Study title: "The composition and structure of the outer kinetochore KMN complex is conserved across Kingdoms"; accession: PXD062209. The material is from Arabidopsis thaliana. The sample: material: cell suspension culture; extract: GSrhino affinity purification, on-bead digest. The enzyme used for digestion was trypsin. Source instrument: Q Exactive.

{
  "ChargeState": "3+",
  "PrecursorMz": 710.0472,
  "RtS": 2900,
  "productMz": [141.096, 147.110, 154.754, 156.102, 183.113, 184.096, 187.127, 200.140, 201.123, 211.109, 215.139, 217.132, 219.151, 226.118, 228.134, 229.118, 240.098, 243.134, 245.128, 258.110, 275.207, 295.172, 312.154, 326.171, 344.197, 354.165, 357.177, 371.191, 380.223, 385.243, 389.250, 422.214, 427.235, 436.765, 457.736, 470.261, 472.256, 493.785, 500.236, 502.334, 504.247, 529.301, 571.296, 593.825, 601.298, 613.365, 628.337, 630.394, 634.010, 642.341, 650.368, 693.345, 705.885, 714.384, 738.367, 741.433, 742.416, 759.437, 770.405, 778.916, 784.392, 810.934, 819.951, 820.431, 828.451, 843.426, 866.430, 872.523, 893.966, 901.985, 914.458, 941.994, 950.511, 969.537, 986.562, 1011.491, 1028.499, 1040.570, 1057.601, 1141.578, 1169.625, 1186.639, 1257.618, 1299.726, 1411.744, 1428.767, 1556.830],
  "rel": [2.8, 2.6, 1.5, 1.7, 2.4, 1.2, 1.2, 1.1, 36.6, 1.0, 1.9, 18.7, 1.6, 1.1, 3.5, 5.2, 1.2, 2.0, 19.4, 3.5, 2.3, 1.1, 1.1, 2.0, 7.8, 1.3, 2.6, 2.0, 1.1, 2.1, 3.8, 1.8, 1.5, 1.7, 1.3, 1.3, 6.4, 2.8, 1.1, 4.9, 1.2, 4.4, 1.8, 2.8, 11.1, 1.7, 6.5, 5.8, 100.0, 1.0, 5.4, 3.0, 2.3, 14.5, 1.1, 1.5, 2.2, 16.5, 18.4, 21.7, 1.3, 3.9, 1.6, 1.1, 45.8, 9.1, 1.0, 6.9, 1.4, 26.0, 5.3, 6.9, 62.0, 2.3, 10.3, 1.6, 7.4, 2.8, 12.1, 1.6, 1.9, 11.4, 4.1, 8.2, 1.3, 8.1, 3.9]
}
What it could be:
1) DLPFVQELEANIEQLNKK [high, 99%]
Modifications: none
Elemental formula: C95H154N24O31
Monoisotopic mass: 2127.1212 Da
Precursor error: -0.7 ppm
Matched intensity: 88%
Residues whose order the peaks leave open: D1-L2
Peak labels: y16+++ (634.01), y16++ (950.51), y14++ (828.45), a2 (201.12), y15++ (901.99), y13++ (778.92), internal PF (245.13), internal PF-CO (217.13), y13-NH3++ (770.41), y6 (759.44), internal PFVQEL (714.38), y9 (1057.60), y10 (1186.64), internal PFVQE (601.30), y8 (986.56), y11 (1299.73), y12 (1428.77), internal PFV (344.20), y7 (872.52), y16-NH3++ (941.99), internal PFVQ (472.26), y5 (630.39), y11++ (650.37), b2 (229.12), y4 (502.33), y9++ (529.30), y13 (1556.83), y3 (389.25), internal QE (258.11), internal VQ (228.13), y8++ (493.79), y9-NH3 (1040.57), y10++ (593.83), y1 (147.11), internal VQE (357.18), y12-H2O++ (705.89), y8-NH3 (969.54), y2 (275.21), y6-NH3 (742.42), internal QEL (371.19), b3 (326.17), internal EL (243.13), y10-NH3 (1169.63), internal EL-CO (215.14), y7++ (436.77), y5-NH3 (613.37), y12-NH3 (1411.74), internal VQEL (470.26), internal FVQE (504.25), internal QE-H2O (240.10), internal QELE (500.24), internal VQ-CO (200.14), y6++ (380.22), b2-H2O (211.11)